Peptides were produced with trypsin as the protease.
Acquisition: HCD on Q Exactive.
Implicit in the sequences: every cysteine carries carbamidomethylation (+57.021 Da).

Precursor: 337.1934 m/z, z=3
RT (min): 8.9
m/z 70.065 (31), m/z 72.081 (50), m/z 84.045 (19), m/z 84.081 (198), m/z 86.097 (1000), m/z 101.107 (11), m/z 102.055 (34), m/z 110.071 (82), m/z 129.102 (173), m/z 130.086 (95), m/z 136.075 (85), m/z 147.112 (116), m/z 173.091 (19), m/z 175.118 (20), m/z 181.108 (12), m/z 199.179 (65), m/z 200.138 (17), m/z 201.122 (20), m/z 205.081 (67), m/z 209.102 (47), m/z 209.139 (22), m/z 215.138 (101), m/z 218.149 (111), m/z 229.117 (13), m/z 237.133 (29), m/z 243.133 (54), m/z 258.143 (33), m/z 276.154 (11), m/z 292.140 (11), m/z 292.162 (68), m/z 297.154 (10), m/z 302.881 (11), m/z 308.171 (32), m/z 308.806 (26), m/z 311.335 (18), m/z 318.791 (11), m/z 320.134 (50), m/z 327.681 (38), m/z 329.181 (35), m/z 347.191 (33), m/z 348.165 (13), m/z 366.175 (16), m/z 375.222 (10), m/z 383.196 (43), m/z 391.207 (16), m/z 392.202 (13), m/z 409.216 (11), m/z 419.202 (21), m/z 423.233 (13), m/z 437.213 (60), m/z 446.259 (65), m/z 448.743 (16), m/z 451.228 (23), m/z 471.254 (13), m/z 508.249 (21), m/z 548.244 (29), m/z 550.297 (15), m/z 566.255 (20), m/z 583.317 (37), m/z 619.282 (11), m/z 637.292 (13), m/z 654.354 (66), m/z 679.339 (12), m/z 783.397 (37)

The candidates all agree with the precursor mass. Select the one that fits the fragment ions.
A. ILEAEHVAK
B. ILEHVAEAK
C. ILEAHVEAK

C - ILEAHVEAK. Matched fragment ions of the b and y series: 9 for A, 8 for B and 11 for C.

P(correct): 99%
Matched peaks:
* 147.112 = y1
* 218.149 = y2
* 347.191 = y3
* 446.259 = y4
* 583.317 = y5
* 292.162 = y5^2
* 654.354 = y6
* 327.681 = y6^2
* 783.397 = y7
* 392.202 = y7^2
* 448.743 = y8^2
* 129.102 = y1-H2O
* 130.086 = y1-NH3
* 200.138 = y2-H2O
* 201.122 = y2-NH3
* 329.181 = y3-H2O
* 383.196 = y7-H2O^2
* 199.179 = a2
* 181.108 = internal AH-CO
* 209.102 = internal AH
* 209.139 = internal HV-CO
* 215.138 = internal LE-CO
* 229.117 = internal VE
* 237.133 = internal HV
* 243.133 = internal LE
* 308.171 = internal AHV
* 348.165 = internal HVE-H2O
* 366.175 = internal HVE
* 437.213 = internal EAHV
* 451.228 = internal LEAH
* 72.081 = V immonium
* 84.045 = E-H2O immonium
* 84.081 = K-NH3 immonium
* 86.097 = L/I immonium
* 101.107 = K immonium
* 102.055 = E immonium
* 110.071 = H immonium